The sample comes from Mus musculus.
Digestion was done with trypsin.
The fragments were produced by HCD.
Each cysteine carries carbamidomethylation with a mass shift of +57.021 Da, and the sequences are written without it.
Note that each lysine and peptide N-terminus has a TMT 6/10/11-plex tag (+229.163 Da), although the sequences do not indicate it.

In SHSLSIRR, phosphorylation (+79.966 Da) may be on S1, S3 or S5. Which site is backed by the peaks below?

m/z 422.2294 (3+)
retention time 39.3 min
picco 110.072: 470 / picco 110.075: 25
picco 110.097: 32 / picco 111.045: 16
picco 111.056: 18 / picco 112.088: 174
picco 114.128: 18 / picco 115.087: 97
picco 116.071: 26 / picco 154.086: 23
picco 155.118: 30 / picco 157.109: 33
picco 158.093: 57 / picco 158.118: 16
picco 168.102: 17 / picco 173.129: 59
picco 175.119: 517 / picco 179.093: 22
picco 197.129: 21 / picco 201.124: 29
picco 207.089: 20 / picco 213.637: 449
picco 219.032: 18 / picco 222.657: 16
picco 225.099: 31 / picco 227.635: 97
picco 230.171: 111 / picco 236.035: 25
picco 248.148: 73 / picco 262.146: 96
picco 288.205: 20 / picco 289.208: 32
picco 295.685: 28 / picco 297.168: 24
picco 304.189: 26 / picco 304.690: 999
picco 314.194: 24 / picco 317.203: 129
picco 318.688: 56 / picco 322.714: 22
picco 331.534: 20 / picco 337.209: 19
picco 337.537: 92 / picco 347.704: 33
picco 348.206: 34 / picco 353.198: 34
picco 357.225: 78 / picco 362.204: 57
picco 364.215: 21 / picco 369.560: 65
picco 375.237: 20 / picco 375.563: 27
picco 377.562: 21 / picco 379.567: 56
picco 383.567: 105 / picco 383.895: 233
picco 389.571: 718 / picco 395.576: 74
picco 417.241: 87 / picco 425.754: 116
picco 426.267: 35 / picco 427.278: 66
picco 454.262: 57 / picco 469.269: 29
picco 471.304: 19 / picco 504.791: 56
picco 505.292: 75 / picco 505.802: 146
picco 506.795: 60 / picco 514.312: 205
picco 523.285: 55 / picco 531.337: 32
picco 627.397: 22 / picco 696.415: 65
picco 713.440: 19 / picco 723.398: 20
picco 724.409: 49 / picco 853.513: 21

A fit to b2^2 at 227.635, b1 at 317.203 and b2 at 454.262 is obtained with S3 and not with S1. A fit to y5^2 at 322.714 and y4 at 531.337 is obtained with S3 and not with S5. So it is S3: SHS(ph)LSIRR.

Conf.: almost certain
Annotation: 175.119 (y1), 222.657 (y3^2), 531.337 (y4), 322.714 (y5^2), 317.203 (b1), 454.262 (b2), 227.635 (b2^2), 157.109 (y1-H2O), 158.093 (y1-NH3), 314.194 (y2-NH3), 427.278 (y3-NH3), 514.312 (y4-NH3), 627.397 (y5-NH3), 713.440 (y6-H3PO4), 357.225 (y6-H3PO4^2), 425.754 (y7-H3PO4^2), 523.285 (b3-H3PO4), 262.146 (b3-H3PO4^2), 318.688 (b4-H3PO4^2), 723.398 (b5-H3PO4), 362.204 (b5-H3PO4^2), 289.208 (a1), 426.267 (a2), 389.571 (precursor-H3PO4^3), 173.129 (int LS-CO), 201.124 (int LS), 110.072 (immonium H), 112.088 (immonium R-NH3), 230.171 (whole tag)